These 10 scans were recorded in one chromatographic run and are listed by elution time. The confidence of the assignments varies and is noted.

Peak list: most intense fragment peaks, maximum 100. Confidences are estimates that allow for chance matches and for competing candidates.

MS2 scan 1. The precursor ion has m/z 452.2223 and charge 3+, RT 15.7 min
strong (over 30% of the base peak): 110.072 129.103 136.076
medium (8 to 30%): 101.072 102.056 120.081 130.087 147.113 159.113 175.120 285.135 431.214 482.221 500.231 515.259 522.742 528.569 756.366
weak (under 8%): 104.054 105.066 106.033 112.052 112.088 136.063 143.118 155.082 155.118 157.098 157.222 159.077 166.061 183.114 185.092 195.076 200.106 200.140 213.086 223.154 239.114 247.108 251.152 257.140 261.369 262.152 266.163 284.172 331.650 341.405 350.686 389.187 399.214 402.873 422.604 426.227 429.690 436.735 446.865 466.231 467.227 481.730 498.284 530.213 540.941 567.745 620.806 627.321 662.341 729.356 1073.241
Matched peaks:
m/z 102.056: imm E
m/z 110.072: imm H
m/z 112.088: imm R-NH3
m/z 120.081: imm F
m/z 175.120: y1
m/z 200.106: y3^2+
m/z 257.140: a2
m/z 262.152: y2
m/z 285.135: b2
m/z 399.214: y3
m/z 482.221: b4-H2O
m/z 498.284: y4
m/z 500.231: b4
m/z 627.321: y5
m/z 756.366: y6
Peptide call: HFNTVEEVHSR (0.99)
Molecular formula: C58H87N19O19; Share of listed intensity explained: 36%; Cleavages seen: 8 of 10

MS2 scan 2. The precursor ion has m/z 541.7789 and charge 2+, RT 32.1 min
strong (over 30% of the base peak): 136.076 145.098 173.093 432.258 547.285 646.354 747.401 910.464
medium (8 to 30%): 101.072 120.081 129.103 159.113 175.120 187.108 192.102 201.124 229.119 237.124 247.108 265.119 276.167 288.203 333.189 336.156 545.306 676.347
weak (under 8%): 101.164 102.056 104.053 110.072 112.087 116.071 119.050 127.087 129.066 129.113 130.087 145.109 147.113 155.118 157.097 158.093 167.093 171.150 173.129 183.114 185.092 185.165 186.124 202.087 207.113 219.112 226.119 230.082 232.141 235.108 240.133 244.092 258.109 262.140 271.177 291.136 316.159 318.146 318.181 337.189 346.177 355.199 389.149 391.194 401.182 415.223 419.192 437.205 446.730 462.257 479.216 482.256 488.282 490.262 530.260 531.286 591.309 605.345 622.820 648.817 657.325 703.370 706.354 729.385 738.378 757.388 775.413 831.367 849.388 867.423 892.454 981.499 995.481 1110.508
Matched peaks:
m/z 112.087: imm R-NH3
m/z 129.113: imm R
m/z 136.076: imm Y
m/z 145.098: a2
m/z 158.093: y1-NH3
m/z 173.093: b2
m/z 173.129: int. TV-CO
m/z 175.120: y1
m/z 183.114: int. TV-H2O
m/z 201.124: int. TV
m/z 207.113: int. AY-CO
m/z 232.141: y2
m/z 235.108: int. AY
m/z 237.124: int. YT-CO
m/z 247.108: int. YT-H2O
m/z 265.119: int. YT
m/z 316.159: y3-NH3
m/z 318.146: b3-H2O
m/z 333.189: y3
m/z 336.156: b3
m/z 419.192: b4-H2O
m/z 432.258: y4
m/z 437.205: b4
m/z 446.730: y8-H2O^2+
m/z 479.216: int. YTVD
m/z 530.260: y5-NH3
m/z 547.285: y5
m/z 646.354: y6
m/z 729.385: y7-H2O
m/z 747.401: y7
m/z 892.454: y8-H2O
m/z 910.464: y8
m/z 981.499: y9
Peptide call: TAYTVDVTGR (0.99)
Molecular formula: C46H75N13O17; Share of listed intensity explained: 68%; Cleavages seen: 9 of 9

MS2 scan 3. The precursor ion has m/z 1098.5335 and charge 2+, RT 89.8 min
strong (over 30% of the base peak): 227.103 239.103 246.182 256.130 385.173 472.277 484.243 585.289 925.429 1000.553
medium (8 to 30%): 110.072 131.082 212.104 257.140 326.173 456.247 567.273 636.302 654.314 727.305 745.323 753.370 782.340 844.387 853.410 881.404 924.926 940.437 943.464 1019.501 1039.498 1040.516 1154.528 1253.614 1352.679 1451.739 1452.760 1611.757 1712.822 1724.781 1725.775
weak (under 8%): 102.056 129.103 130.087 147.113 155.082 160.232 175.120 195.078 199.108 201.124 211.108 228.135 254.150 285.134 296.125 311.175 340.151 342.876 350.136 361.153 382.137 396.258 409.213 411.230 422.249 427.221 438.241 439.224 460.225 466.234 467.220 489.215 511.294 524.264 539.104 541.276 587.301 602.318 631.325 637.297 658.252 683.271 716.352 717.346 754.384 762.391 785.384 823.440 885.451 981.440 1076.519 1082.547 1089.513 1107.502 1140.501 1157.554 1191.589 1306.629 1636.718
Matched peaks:
m/z 102.056: imm E
m/z 110.072: imm H
m/z 129.103: y1-H2O
m/z 130.087: y1-NH3
m/z 131.082: a1
m/z 147.113: y1
m/z 199.108: int. PE-CO
m/z 201.124: int. VT
m/z 227.103: int. PE
m/z 228.135: a2
m/z 246.182: y2
m/z 256.130: b2
m/z 326.173: int. PEV
m/z 361.153: int. VTC[+57.0215]
m/z 382.137: int. HED
m/z 385.173: b3
m/z 427.221: int. PEVT
m/z 456.247: a4
m/z 460.225: int. VTC[+57.0215]V
m/z 466.234: b4-H2O
m/z 472.277: y4
m/z 484.243: b4
m/z 567.273: b5-H2O
m/z 585.289: b5
m/z 587.301: y5
m/z 716.352: y6
m/z 727.305: b6-H2O
m/z 745.323: b6
m/z 844.387: b7
m/z 853.410: y7
m/z 940.437: y8
m/z 943.464: b8
m/z 1019.501: y18^2+
m/z 1039.498: y9
m/z 1089.513: precursor-H2O^2+
m/z 1154.528: y10
m/z 1157.554: b10
m/z 1253.614: y11
m/z 1352.679: y12
m/z 1451.739: y13
m/z 1611.757: y14
m/z 1712.822: y15
m/z 1724.781: b15
m/z 1725.775: b15 isotope
Peptide call: [+57.0215]-TPEVTC[+57.0215]VVVDVSHEDPEVK (0.75)

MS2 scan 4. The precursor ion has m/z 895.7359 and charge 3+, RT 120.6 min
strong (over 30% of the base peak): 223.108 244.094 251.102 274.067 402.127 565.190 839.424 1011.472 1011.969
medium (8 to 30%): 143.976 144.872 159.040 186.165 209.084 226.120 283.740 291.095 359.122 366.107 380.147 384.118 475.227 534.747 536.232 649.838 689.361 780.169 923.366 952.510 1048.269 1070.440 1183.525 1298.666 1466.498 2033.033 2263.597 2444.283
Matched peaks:
m/z 159.040: b1
m/z 226.120: int. PQ
m/z 244.094: int. DQ
m/z 274.067: b2
m/z 384.118: b3-H2O
m/z 402.127: b3
m/z 565.190: b4
m/z 839.424: y7
m/z 952.510: y8
m/z 1011.472: y17^2+
m/z 1011.969: y17^2+ isotope
Peptide call: [+43.0058]-DDQYVPQC[+57.0215]DDLGHFIPLQC[+57.0215]HGK (0.40)

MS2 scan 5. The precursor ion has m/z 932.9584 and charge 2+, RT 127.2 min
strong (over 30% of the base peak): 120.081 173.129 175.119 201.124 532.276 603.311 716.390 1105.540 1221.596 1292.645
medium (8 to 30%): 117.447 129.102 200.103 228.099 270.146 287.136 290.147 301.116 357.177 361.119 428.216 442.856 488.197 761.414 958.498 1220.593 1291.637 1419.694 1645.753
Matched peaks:
m/z 120.081: imm F
m/z 173.129: a2
m/z 175.119: y1
m/z 200.103: int. AQ
m/z 201.124: b2
m/z 270.146: b3-H2O
m/z 287.136: int. SAQ
m/z 290.147: y2
m/z 357.177: b4-H2O
m/z 428.216: b5-H2O
m/z 532.276: y4
m/z 603.311: y5
m/z 716.390: y6
m/z 958.498: y8
m/z 1220.593: y10
m/z 1221.596: y10 isotope
m/z 1291.637: y11
m/z 1419.694: y12
Peptide call: SLSSAQADFNQLAELDR (0.99)
Molecular formula: C78H125N23O30; Share of listed intensity explained: 75%; Cleavages seen: 10 of 16

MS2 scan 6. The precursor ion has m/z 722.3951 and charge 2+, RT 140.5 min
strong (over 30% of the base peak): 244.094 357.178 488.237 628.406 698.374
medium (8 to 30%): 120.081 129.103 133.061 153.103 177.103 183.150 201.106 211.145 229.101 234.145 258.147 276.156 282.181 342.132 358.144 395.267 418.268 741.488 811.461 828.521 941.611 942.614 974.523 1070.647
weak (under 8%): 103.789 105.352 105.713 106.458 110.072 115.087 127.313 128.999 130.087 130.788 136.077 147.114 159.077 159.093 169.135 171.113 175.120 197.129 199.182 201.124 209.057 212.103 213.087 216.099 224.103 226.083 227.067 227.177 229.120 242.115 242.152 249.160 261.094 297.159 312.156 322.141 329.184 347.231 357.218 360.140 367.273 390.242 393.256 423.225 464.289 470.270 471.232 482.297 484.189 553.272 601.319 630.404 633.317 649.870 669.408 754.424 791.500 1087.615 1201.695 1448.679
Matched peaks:
m/z 129.103: y1-H2O
m/z 130.087: y1-NH3
m/z 136.077: imm Y
m/z 147.114: y1
m/z 183.150: int. IP-CO
m/z 199.182: int. LI-CO
m/z 211.145: int. IP
m/z 213.087: int. PD
m/z 216.099: a2
m/z 226.083: b2-H2O
m/z 227.067: b2-NH3
m/z 227.177: int. LI
m/z 242.152: int. QL
m/z 244.094: b2
m/z 258.147: y2-H2O
m/z 276.156: y2
m/z 329.184: a3
m/z 342.132: int. PDE
m/z 357.178: b3
m/z 390.242: int. LIY
m/z 423.225: int. PLPD
m/z 488.237: y4
m/z 601.319: y5
m/z 698.374: y6
m/z 811.461: y7
m/z 974.523: y8
m/z 1087.615: y9
Peptide call: DQLIYIPLPDEK (0.99)
Molecular formula: C67H106N14O21; Share of listed intensity explained: 50%; Cleavages seen: 9 of 11

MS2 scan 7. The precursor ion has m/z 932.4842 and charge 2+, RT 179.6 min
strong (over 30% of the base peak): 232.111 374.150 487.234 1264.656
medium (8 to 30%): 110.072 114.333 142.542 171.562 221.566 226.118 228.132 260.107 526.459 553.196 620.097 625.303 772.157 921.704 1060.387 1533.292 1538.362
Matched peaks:
m/z 226.118: int. PQ
m/z 232.111: a2
m/z 260.107: b2
m/z 374.150: b3
m/z 487.234: b4
m/z 625.303: y4
m/z 1264.656: y10
Peptide call: C[+57.0215]VNLIPQITSIYEWK (0.90)
Molecular formula: C86H134N20O24S; Share of listed intensity explained: 54%; Cleavages seen: 5 of 14

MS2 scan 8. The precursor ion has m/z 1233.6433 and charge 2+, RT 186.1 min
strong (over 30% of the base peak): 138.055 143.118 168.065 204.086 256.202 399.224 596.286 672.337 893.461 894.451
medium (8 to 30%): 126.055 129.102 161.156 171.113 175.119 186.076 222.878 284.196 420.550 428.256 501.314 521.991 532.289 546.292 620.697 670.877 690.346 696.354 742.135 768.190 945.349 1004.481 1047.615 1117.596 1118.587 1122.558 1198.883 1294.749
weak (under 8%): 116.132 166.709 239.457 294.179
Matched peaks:
m/z 129.102: y1-H2O
m/z 143.118: a1
m/z 171.113: b1
m/z 256.202: a2
m/z 284.196: b2
m/z 294.179: y2
m/z 399.224: b3
m/z 546.292: b4
m/z 596.286: y5
m/z 672.337: b6-H2O
m/z 690.346: b6
m/z 893.461: y8
m/z 1004.481: y9-NH3
m/z 1117.596: b10
m/z 1122.558: y10
Peptide call: [+57.0215]-LLDFGSLSNLQVTQPTVGMNFK (0.40)

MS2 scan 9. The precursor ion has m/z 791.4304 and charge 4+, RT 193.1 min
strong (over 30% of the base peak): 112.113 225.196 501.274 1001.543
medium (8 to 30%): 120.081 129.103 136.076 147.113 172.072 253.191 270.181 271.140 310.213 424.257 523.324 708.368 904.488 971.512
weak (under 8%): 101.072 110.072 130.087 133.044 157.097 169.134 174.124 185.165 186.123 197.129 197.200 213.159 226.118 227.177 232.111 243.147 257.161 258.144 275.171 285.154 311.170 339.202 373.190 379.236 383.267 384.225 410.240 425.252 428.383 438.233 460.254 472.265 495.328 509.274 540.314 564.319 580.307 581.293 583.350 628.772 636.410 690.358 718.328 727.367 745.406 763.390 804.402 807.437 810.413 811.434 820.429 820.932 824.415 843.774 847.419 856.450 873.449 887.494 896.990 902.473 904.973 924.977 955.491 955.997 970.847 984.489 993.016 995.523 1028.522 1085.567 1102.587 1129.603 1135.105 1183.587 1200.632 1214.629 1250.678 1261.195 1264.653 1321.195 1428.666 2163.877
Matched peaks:
m/z 101.072: imm Q
m/z 110.072: imm H
m/z 112.113: a1
m/z 120.081: imm F
m/z 129.103: y1-H2O
m/z 130.087: y1-NH3
m/z 133.044: imm C(cam)
m/z 136.076: imm Y
m/z 147.113: y1
m/z 169.134: int. PV-CO
m/z 172.072: int. GN
m/z 185.165: int. VL-CO
m/z 186.123: int. GK
m/z 197.129: int. PV
m/z 213.159: int. VL
m/z 225.196: a2
m/z 253.191: b2
m/z 257.161: y2-H2O
m/z 258.144: y2-NH3
m/z 271.140: int. GNV
m/z 275.171: y2
m/z 285.154: int. LGN
m/z 310.213: b3
m/z 373.190: int. LVC[+57.0215]
m/z 384.225: int. LGNV
m/z 424.257: b4
m/z 438.233: y3
m/z 495.328: a5
m/z 501.274: y9^2+
m/z 509.274: y4
m/z 523.324: b5
m/z 580.307: y5
m/z 636.410: b6
m/z 708.368: y6
m/z 807.437: y7
m/z 904.488: y8
m/z 970.847: y26^3+
m/z 984.489: y17-NH3^2+
m/z 993.016: y17^2+
m/z 1001.543: y9
m/z 1028.522: y18^2+
m/z 1085.567: y10-NH3
m/z 1102.587: y10
m/z 1214.629: y21^2+
Peptide call: [+26.0157]-LLGNVLVC[+57.0215]VLAHHFGKEFTPPVQAAYQK (0.90)
Share of listed intensity explained: 76%; Cleavages seen: 18 of 27

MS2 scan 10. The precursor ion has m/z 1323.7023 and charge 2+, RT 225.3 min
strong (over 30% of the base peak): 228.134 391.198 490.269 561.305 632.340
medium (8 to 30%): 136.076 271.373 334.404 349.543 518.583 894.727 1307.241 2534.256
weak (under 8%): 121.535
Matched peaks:
m/z 136.076: imm Y
m/z 228.134: b2
m/z 391.198: b3
m/z 490.269: b4
m/z 561.305: b5
m/z 632.340: b6
Peptide call: [+43.0058]-LAYVAAGDLAPINAFIGGLAAQEVMK (0.40)

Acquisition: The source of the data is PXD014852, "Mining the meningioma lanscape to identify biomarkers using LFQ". The sample material stems from Homo sapiens. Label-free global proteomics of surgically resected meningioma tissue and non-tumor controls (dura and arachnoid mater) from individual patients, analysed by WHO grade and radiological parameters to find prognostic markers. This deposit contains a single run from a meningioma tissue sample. Recorded for this sample: material: brain tumor tissue; clinical group: meningioma. Enzyme: trypsin. MS instrument: Q Exactive | fragmentation: HCD.